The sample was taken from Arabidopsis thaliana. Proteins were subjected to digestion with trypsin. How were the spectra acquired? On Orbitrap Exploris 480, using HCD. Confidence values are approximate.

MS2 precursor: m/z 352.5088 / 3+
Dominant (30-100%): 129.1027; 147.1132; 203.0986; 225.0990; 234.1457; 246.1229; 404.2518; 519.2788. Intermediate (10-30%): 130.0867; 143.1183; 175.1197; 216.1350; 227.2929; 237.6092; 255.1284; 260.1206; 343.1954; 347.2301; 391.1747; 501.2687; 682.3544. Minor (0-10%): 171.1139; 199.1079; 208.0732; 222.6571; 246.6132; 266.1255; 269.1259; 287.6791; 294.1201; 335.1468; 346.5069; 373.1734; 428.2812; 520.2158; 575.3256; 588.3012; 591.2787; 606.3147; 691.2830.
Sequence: SHQPSDGISK
Probability: 99%
Error: +0.2 ppm | Bonds covered: 7 of 9 | Neutral mass: 1054.505 Da
Assigned peaks: y1 147.1132 | y2 234.1457 | y3 347.2301 | y4 404.2518 | y5 519.2788 | y6 606.3147 | b2 225.0990 | b5^2 269.1259 | y1-H2O 129.1027 | y1-NH3 130.0867 | y2-H2O 216.1350 | y5-H2O 501.2687 | y6-H2O 588.3012 | b3-H2O 335.1468 | b5-NH3 520.2158 | b5-H2O^2 260.1206 | b7-H2O 691.2830 | parent-H2O^3 346.5069 | int(GI-CO) 143.1183 | int(GI) 171.1139 | int(HQ) 266.1255 | int(SDGI) 373.1734